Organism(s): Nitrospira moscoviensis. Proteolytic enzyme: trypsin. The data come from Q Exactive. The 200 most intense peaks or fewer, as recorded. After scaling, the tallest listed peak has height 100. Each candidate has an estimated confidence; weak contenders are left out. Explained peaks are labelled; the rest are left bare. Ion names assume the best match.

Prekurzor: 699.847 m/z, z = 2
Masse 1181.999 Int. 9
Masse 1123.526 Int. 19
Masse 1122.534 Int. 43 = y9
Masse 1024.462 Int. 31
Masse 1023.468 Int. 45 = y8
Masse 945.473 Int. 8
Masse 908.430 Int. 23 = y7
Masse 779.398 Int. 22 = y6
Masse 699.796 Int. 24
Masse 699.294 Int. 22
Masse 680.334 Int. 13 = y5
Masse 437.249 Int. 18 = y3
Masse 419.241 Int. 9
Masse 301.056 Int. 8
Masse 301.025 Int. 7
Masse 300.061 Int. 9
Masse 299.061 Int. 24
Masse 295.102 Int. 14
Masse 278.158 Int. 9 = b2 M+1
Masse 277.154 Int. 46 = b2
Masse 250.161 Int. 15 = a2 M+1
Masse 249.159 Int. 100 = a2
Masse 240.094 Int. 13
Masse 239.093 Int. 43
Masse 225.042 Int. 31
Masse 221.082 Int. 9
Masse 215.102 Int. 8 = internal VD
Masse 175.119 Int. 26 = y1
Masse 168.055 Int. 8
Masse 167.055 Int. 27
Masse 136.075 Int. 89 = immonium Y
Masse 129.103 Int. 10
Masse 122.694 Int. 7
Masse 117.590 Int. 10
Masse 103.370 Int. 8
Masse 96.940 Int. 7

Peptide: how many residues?
11 residues in total.

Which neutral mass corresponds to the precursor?
1397.679 Da, i.e. (m/z − 1.00728) × 2.

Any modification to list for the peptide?
No reportable modification.

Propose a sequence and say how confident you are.
1. YLVDEVQDVYR (prob. 0.99)

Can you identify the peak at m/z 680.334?
The peak at m/z 680.334 is y5: the last 5 residues (QDVYR), charge 1+.

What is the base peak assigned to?
Ion: a2. m/z: 249.159. Corresponds to the first 2 residues (YL), charge 1+, minus CO.